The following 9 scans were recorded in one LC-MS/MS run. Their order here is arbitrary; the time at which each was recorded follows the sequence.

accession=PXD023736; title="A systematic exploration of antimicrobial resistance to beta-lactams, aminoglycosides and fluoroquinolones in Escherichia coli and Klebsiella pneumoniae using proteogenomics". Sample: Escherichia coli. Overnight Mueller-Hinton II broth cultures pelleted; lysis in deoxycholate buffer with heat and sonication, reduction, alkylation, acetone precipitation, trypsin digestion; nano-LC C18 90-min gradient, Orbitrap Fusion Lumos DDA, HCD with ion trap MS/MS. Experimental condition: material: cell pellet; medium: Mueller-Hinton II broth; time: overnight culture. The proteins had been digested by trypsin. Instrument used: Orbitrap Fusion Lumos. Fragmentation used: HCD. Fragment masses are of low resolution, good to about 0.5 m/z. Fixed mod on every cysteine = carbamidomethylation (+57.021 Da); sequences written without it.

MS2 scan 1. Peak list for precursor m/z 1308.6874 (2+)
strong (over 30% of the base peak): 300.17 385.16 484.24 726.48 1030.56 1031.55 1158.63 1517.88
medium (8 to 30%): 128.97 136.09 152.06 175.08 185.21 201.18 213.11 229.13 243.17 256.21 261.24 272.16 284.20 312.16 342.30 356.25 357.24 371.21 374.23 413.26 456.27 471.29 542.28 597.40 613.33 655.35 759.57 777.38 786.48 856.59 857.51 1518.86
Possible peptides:
  LAAEVLEMIEPYVKPGVSTGELDR [0.99]
Peaks accounted for: [(136.09, "immonium Y"), (175.08, "y1"), (185.21, "b2"), (256.21, "b3"), (272.16, "y2-18"), (357.24, "a4"), (385.16, "b4"), (456.27, "a5"), (484.24, "b5"), (597.40, "b6"), (726.48, "b7"), (759.57, "y14^2"), (777.38, "y7"), (857.51, "b8"), (1030.56, "y10"), (1031.55, "y10 13C"), (1158.63, "y11"), (1517.88, "y14"), (1518.86, "y14 13C")]
Elution time: 68.0 minutes

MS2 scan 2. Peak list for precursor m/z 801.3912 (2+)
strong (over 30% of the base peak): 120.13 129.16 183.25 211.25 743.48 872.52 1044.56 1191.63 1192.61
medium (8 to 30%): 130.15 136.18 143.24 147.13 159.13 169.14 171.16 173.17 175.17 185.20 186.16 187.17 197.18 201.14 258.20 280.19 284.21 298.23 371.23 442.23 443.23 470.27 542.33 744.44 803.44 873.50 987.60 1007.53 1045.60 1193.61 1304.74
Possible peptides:
  AEPLFGDEPWWVR [0.99]
Peaks accounted for: [(120.13, "immonium F"), (159.13, "immonium W"), (173.17, "a2"), (175.17, "y1"), (183.25, "b2-18"), (201.14, "b2"), (280.19, "b3-18"), (298.23, "b3"), (442.23, "y3-18"), (743.48, "y5"), (744.44, "y5 13C"), (872.52, "y6"), (873.50, "y6 13C"), (987.60, "y7"), (1044.56, "y8"), (1045.60, "y8 13C"), (1191.63, "y9"), (1192.61, "y9 13C"), (1304.74, "y10")]
Elution time: 63.1 minutes

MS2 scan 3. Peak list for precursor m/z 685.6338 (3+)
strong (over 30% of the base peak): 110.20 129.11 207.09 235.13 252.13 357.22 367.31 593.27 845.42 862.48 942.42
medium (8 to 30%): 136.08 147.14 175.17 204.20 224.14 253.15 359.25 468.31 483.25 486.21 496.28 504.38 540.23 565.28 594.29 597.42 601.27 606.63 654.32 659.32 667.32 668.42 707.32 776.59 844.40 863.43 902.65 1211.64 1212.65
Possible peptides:
  HNPDENHPHDPFNHYGK [0.99]
Peaks accounted for: [(110.20, "immonium H"), (129.11, "y1-18"), (136.08, "immonium Y"), (147.14, "y1"), (175.17, "b3^2"), (204.20, "y2"), (224.14, "a2"), (235.13, "b2-17"), (252.13, "b2"), (367.31, "y3"), (486.21, "y4-18"), (504.38, "y4"), (565.28, "a5"), (593.27, "b5"), (594.29, "b5 13C"), (597.42, "b10^2 or y10-18^2"), (601.27, "y5-17"), (606.63, "y10^2"), (707.32, "b6"), (776.59, "b13^2"), (844.40, "b7"), (862.48, "y7"), (863.43, "y7 13C"), (902.65, "y15^2"), (1211.64, "y10"), (1212.65, "y10 13C")]
Elution time: 10.5 minutes

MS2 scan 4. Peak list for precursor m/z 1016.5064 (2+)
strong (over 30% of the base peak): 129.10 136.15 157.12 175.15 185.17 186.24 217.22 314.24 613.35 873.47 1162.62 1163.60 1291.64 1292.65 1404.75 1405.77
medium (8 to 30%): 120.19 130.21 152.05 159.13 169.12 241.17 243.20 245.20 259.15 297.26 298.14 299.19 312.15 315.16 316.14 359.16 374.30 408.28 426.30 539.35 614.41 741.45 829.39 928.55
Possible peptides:
  AIEEGKLESFVTDFYQR [0.99]
Peaks accounted for: [(120.19, "immonium F"), (136.15, "immonium Y"), (157.12, "a2"), (175.15, "y1"), (185.17, "b2"), (314.24, "b3"), (613.35, "y4"), (614.41, "y4 13C"), (741.45, "b7"), (829.39, "y6"), (928.55, "y7"), (1162.62, "y9"), (1163.60, "y9 13C"), (1291.64, "y10"), (1292.65, "y10 13C"), (1404.75, "y11"), (1405.77, "y11 13C")]
Elution time: 54.1 minutes

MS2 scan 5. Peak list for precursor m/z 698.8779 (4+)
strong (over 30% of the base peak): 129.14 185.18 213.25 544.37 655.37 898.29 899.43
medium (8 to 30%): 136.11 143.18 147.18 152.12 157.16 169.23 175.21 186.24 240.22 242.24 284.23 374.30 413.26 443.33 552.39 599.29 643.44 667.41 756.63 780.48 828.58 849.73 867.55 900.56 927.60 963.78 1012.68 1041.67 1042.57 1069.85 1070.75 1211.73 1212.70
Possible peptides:
  LVAEKNPDMPADELEKLANAVGIGAVK [0.99]
Peaks accounted for: [(129.14, "y1-18"), (147.18, "y1"), (185.18, "a2"), (213.25, "b2"), (284.23, "b3"), (374.30, "y4"), (413.26, "b4"), (544.37, "y6"), (599.29, "y18^3"), (643.44, "y7"), (655.37, "b6"), (756.63, "y15^2"), (828.58, "y9"), (849.73, "y17^2"), (867.55, "b8"), (898.29, "y18^2"), (963.78, "y19^2"), (1012.68, "y11"), (1069.85, "y21^2")]
Elution time: 61.3 minutes

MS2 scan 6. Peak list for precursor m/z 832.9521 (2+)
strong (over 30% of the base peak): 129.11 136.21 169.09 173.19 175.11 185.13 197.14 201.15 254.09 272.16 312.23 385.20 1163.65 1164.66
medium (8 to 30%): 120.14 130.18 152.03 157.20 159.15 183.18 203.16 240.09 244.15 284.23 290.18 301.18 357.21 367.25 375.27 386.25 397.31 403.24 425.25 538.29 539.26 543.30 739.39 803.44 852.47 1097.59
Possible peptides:
  TTSIVPVDLNSLMFK [0.99]
Peaks accounted for: [(120.14, "immonium F"), (129.11, "y1-18"), (175.11, "a2"), (185.13, "b2-18"), (203.16, "b2"), (272.16, "b3-18"), (290.18, "b3"), (375.27, "a4"), (385.20, "b4-18"), (386.25, "b4-18 13C"), (403.24, "b4"), (425.25, "y3"), (538.29, "y4"), (739.39, "y6"), (852.47, "y7"), (1163.65, "y10"), (1164.66, "y10 13C")]
Elution time: 66.1 minutes

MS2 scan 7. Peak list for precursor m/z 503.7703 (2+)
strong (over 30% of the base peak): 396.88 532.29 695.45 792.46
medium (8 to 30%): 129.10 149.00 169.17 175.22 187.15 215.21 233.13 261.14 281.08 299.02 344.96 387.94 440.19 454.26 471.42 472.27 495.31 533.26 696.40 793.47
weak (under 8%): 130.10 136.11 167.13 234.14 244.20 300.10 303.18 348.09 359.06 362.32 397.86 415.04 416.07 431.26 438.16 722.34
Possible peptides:
  VDPYTQKR [0.99]
Peaks accounted for: [(136.11, "immonium Y"), (175.22, "y1"), (187.15, "a2"), (215.21, "b2"), (303.18, "y2"), (387.94, "y6-18^2"), (396.88, "y6^2"), (431.26, "y3"), (454.26, "y7^2"), (532.29, "y4"), (533.26, "y4 13C"), (695.45, "y5"), (696.40, "y5 13C"), (792.46, "y6"), (793.47, "y6 13C")]
Elution time: 3.6 minutes

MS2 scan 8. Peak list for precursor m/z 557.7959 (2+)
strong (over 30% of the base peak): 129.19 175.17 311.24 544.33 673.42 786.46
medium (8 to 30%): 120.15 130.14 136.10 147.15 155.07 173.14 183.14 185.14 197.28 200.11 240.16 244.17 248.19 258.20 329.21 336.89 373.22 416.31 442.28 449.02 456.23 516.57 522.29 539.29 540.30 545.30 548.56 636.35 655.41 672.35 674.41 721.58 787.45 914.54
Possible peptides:
  EAQIEQQLR [0.99]
Peaks accounted for: [(173.14, "a2"), (175.17, "y1"), (183.14, "b2-18"), (311.24, "b3-18"), (329.21, "b3"), (416.31, "y3"), (442.28, "b4"), (544.33, "y4"), (545.30, "y4 13C"), (655.41, "y5-18"), (673.42, "y5"), (674.41, "y5 13C"), (786.46, "y6"), (787.45, "y6 13C"), (914.54, "y7")]
Elution time: 14.0 minutes

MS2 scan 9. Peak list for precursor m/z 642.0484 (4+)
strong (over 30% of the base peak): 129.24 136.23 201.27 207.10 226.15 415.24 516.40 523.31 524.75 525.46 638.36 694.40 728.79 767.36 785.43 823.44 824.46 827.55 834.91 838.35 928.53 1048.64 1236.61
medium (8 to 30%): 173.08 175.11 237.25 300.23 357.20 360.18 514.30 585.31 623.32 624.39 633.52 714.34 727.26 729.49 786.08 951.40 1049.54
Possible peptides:
  NYHVAESTPDSKPAMVAEDYANR [0.99]
Peaks accounted for: [(136.23, "immonium Y"), (175.11, "y1"), (360.18, "y3"), (415.24, "b3"), (514.30, "b4"), (523.31, "y4"), (585.31, "b5"), (638.36, "y5"), (714.34, "b6"), (767.36, "y6"), (838.35, "y7"), (1236.61, "y11")]
Elution time: 24.4 minutes